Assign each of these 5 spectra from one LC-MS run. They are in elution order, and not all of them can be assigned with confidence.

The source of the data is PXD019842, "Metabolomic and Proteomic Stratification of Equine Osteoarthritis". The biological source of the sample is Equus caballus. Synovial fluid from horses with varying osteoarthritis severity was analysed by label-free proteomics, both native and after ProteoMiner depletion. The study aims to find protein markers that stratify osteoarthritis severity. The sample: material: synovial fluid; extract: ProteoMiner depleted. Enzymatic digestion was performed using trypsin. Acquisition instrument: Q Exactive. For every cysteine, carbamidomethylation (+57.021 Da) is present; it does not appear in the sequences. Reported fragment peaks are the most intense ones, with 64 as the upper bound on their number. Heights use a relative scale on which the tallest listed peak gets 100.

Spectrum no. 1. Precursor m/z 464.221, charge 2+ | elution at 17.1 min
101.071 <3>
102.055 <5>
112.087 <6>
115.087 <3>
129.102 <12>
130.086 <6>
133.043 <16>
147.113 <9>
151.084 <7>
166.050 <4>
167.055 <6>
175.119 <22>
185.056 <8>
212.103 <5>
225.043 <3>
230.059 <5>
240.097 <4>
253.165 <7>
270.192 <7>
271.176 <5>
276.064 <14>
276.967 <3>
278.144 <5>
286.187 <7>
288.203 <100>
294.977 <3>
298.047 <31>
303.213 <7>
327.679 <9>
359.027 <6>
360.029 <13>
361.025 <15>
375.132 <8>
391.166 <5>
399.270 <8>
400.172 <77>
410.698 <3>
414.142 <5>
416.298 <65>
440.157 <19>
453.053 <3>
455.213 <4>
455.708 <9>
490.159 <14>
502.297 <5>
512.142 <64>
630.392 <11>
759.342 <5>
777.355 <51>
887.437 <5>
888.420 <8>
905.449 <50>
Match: CDVDIRK with a sodium ion in place of a proton (+21.982 Da); the site is not settled
Reliability: probable, 90%
Fragment annotation: 147.113 y1 +K | 303.213 y2 +R | 416.298 y3 +I | 630.392 y5 +VD | 298.047 b2 +CD[+21.9819] | 512.142 b4 +VD | 391.166 b6++ +IR | 129.102 y1-H2O | 130.086 y1-NH3 | 286.187 y2-NH3 | 399.270 y3-NH3 | 133.043 a1 | 455.213 precursor-H2O++ | 455.708 precursor-NH3++ | 112.087 imm. R-NH3

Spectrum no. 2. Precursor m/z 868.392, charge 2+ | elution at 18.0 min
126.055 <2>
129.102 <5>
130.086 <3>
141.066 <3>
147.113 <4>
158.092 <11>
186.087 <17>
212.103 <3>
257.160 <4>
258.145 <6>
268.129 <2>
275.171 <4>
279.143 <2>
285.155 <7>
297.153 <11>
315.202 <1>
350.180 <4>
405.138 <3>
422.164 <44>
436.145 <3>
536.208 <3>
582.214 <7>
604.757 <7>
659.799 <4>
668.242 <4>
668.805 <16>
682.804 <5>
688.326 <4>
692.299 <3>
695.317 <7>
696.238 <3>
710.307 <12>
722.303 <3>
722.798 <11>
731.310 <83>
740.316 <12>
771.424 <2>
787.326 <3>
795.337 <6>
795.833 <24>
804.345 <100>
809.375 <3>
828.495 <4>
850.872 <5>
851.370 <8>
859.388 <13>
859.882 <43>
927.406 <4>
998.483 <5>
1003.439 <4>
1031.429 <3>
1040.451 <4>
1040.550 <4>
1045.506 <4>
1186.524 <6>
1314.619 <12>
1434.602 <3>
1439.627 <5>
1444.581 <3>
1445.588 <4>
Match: NAVDNCPRVPNSDQK with a sodium ion in place of a proton (+21.982 Da); the site is not settled
Reliability: probable, 90%
Fragment annotation: 147.113 y1 +K | 275.171 y2 +Q | 688.326 y6 | 1040.550 y9 +PRV | 1314.619 y11 +NC | 186.087 b2 +NA | 285.155 b3 +V | 422.164 b4 +D[+21.9819] | 536.208 b5 +N | 696.238 b6 +C | 731.310 b13++ | 795.337 b14++ +Q | 129.102 y1-H2O | 130.086 y1-NH3 | 258.145 y2-NH3 | 1434.602 y12-NH3 | 268.129 b3-NH3 | 405.138 b4-NH3 | 1031.429 b9-NH3 | 1444.581 b13-NH3 | 722.303 b13-H2O++ | 722.798 b13-NH3++ | 158.092 a2 | 257.160 a3 | 668.242 a6 | 859.388 precursor-H2O++ | 859.882 precursor-NH3++ | 212.103 int PN | 1445.588 b13-NH3 isotope

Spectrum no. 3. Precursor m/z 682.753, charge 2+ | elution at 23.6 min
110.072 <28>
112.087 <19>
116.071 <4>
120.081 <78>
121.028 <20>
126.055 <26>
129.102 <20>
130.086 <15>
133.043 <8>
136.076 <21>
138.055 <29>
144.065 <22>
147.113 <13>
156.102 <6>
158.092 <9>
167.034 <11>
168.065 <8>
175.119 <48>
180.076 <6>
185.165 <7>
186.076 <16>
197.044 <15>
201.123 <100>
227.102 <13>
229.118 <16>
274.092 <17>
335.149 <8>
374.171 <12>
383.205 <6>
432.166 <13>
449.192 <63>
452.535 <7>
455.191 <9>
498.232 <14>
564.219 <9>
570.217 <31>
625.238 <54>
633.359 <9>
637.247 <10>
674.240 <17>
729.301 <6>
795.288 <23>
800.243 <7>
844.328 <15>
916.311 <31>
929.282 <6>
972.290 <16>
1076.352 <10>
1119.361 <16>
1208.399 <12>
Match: DIFGDACDNCR and a sodium ion in place of a proton (+21.982 Da), position not fixed by the fragments
Reliability: probable, 90%
Fragment annotation: 175.119 y1 +R | 335.149 y2 +C | 449.192 y3 +N | 564.219 y4 +D | 795.288 y6 +AC | 625.238 y10++ | 229.118 b2 +DI | 570.217 b5 +FGD[+21.9819] | 916.311 b8 +ACD | 158.092 y1-NH3 | 432.166 y3-NH3 | 972.290 y8-NH3 | 1119.361 y9-NH3 | 201.123 a2 | 674.240 precursor-NH3++ | 455.191 int IFGD[+21.9819] | 112.087 imm. R-NH3 | 120.081 imm. F | 133.043 imm. C(cam)

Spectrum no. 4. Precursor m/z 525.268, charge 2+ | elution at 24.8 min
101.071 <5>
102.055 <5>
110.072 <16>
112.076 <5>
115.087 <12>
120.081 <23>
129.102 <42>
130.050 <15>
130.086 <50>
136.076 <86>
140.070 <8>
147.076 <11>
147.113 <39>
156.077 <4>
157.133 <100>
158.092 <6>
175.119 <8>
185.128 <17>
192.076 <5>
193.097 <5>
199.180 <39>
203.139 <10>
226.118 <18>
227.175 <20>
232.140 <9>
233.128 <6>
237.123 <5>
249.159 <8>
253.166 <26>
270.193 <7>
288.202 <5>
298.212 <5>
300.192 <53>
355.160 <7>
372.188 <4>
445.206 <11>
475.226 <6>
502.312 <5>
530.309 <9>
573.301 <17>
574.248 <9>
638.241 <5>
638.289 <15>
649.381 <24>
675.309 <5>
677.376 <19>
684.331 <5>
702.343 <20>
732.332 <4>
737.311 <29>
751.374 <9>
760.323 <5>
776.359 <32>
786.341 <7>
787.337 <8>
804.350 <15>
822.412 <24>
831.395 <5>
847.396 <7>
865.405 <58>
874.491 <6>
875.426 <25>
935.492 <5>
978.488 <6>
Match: ALYEGFTVK + a sodium ion in place of a proton (+21.982 Da) (site open)
Reliability: probable, 90%
Fragment annotation: 147.113 y1 +K | 702.343 y6 | 865.405 y7 +Y | 978.488 y8 +L | 185.128 b2 +AL | 804.350 b7 | 129.102 y1-H2O | 130.086 y1-NH3 | 684.331 y6-H2O | 847.396 y7-H2O | 786.341 b7-H2O | 157.133 a2 | 776.359 a7 | 120.081 imm. F | 136.076 imm. Y

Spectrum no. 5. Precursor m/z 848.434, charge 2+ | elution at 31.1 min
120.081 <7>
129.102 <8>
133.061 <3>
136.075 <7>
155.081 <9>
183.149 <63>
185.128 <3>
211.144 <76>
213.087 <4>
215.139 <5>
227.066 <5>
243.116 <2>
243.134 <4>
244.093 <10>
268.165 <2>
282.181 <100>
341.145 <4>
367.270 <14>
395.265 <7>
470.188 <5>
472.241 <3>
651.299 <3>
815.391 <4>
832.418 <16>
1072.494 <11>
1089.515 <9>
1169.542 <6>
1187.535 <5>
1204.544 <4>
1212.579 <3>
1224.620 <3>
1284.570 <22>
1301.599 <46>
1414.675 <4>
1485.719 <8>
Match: no reliable match